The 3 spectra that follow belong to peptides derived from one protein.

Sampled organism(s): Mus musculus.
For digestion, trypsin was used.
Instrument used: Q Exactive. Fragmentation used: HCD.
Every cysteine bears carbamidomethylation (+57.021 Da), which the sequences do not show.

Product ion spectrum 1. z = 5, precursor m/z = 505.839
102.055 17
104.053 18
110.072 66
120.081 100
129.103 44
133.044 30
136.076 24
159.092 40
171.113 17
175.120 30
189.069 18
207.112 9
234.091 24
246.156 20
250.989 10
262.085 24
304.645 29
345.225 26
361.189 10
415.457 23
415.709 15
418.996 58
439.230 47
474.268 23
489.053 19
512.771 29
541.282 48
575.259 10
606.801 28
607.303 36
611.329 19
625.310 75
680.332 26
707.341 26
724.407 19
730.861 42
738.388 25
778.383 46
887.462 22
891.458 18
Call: CTSFKENPTTFMGHYLHEVAR
Estimated confidence: secure, 99%
Alternatives: -
Matched peaks: F immonium at 120.081, H immonium at 110.072, y9++ at 541.282, y12++ at 730.861, y10++ M+1 at 607.303, y1 at 175.120, a1 at 133.044, y8++ at 512.771, y10++ at 606.801, y11++ at 680.332, y3 at 345.225, b2 at 262.085, a2 at 234.091, Y immonium at 136.076, y4 at 474.268, y7 at 887.462, y2 at 246.156, y5 at 611.329, y6 at 724.407, M immonium at 104.053, internal MG at 189.069, internal VA at 171.113, E immonium at 102.055, y9+++ at 361.189

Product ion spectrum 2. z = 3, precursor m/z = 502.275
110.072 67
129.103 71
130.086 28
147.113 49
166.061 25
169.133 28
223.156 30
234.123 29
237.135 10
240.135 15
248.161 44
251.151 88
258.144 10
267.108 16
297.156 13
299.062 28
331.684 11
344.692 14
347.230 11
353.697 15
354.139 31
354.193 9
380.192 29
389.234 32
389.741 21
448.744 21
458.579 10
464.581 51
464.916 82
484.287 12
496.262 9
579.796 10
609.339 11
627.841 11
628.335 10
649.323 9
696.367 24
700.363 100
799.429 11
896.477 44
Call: LHEKTPVSEHVTK
Estimated confidence: secure, 99%
Alternatives: -
Matched peaks: y6 at 700.363, b2 at 251.151, y12+++ M+1 at 464.916, y1-H2O at 129.103, H immonium at 110.072, y12+++ at 464.581, y1 at 147.113, y8 at 896.477, y2 at 248.161, internal SEH at 354.139, a2 at 223.156, b3 at 380.192, y1-NH3 at 130.086, y12++ at 696.367, y8++ at 448.744, internal HE at 267.108, internal EK-H2O at 240.135, b6++ at 353.697, b6-H2O++ at 344.692, y4 at 484.287, y3 at 347.230, y11++ at 627.841, y7 at 799.429, b5 at 609.339, internal HV at 237.135, b10++ at 579.796, internal EK at 258.144

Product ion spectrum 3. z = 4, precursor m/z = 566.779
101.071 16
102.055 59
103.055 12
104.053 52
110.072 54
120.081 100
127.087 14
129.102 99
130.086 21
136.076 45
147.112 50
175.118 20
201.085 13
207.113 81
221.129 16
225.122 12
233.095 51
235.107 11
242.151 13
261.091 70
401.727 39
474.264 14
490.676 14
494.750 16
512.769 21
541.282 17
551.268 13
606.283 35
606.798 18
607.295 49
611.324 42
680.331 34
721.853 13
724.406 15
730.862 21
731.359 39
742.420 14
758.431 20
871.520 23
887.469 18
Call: SFKENPTTFMGHYLHEVAR
Estimated confidence: secure, 99%
Alternatives: -
Matched peaks: F immonium at 120.081, a2 at 207.113, E immonium at 102.055, H immonium at 110.072, M immonium at 104.053, Y immonium at 136.076, y5 at 611.324, b5 at 606.283, y11++ at 680.331, y8++ at 512.769, y12++ at 730.862, y1 at 175.118, y7 at 887.469, y10++ at 606.798, y9++ at 541.282, y6 at 724.406, y4 at 474.264, internal HYLH at 551.268, y12-H2O++ at 721.853, b2 at 235.107

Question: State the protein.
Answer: Albumin (Alb, P07724).

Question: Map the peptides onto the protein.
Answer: CTSFKENPTTFMGHYLHEVAR (148-168), SFKENPTTFMGHYLHEVAR (150-168), LHEKTPVSEHVTK (487-499).

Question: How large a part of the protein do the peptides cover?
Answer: Coverage by residue: 34 of 608 (6%).